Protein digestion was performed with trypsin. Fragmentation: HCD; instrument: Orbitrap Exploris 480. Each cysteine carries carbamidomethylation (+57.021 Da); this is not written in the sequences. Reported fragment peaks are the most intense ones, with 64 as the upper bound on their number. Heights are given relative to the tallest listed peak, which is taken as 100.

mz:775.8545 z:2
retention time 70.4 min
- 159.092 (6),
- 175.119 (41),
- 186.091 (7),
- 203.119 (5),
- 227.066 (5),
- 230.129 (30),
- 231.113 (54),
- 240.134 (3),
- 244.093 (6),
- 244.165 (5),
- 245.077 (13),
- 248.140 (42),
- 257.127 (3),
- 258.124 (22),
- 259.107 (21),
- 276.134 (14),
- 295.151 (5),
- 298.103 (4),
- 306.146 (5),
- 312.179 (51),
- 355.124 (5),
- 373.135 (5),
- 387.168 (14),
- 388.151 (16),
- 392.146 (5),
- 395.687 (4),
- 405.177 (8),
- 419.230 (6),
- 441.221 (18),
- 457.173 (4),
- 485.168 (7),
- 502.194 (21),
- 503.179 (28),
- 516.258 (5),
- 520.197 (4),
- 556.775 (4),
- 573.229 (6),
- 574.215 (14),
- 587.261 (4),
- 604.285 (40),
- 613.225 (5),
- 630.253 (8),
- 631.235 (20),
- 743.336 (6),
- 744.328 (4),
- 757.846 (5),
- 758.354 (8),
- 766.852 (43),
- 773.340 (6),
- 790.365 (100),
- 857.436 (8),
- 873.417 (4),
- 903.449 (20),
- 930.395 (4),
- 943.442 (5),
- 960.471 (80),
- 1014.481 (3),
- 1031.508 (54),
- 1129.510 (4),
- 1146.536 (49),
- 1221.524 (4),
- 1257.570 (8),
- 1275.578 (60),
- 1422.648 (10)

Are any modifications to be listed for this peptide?
No reportable modification.

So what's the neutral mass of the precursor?
It comes to 1549.694 Da, via (m/z − 1.00728) × 2.

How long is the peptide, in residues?
Residues: 12.

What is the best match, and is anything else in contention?
QFEDAGIWYEHR
Assignment confidence: almost certain
Other candidates: none

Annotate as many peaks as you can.
175.119,y1
312.179,y2
441.221,y3
604.285,y4
790.365,y5
903.449,y6
960.471,y7
1031.508,y8
516.258,y8(2+)
1146.536,y9
1275.578,y10
1422.648,y11
276.134,b2
405.177,b3
295.151,y2-NH3
587.261,y4-NH3
773.340,y5-NH3
943.442,y7-NH3
1014.481,y8-NH3
1129.510,y9-NH3
1257.570,y10-H2O
258.124,b2-H2O
259.107,b2-NH3
387.168,b3-H2O
388.151,b3-NH3
502.194,b4-H2O
503.179,b4-NH3
573.229,b5-H2O
574.215,b5-NH3
630.253,b6-H2O
631.235,b6-NH3
743.336,b7-H2O
744.328,b7-NH3
930.395,b8-NH3
1221.524,b10-H2O
248.140,a2
766.852,prec-H2O(2+)
227.066,int(ED-H2O)
244.093,int(DAG)
245.077,int(ED)
373.135,int(EDAG)
392.146,int(FED)
159.092,immonium W